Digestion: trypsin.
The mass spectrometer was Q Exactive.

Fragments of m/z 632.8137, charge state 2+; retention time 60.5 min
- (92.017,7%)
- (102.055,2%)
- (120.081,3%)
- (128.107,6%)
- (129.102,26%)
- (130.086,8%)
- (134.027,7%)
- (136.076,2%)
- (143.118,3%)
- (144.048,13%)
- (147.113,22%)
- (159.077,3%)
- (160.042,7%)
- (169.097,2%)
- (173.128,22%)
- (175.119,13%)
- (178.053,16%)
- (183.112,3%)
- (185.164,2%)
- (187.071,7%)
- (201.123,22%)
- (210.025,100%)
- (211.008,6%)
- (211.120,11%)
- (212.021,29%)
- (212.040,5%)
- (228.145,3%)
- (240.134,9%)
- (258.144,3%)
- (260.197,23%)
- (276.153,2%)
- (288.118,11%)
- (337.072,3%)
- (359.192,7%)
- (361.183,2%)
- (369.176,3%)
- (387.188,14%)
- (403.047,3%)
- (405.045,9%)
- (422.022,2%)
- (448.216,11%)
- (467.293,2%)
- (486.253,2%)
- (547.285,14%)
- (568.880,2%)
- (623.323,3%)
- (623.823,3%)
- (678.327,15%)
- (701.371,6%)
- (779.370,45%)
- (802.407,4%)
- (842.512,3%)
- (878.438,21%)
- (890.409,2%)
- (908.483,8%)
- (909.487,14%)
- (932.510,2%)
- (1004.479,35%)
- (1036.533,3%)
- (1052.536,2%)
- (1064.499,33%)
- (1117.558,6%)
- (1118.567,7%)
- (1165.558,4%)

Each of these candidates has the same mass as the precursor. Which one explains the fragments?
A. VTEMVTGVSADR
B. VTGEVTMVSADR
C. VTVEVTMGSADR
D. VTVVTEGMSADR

Answer: B

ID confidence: 0.99
Fragment ions: [(779.37, "y7"), (1064.50, "y10"), (173.13, "a2"), (201.12, "b2"), (878.44, "y8"), (678.33, "y6"), (547.29, "y5"), (387.19, "b4"), (175.12, "y1"), (448.22, "y4"), (288.12, "int. TGE"), (240.13, "b3-H2O"), (359.19, "a4"), (1165.56, "y11"), (258.14, "b3"), (369.18, "b4-H2O"), (183.11, "b2-H2O"), (102.06, "imm(E)"), (486.25, "b5"), (361.18, "y3")]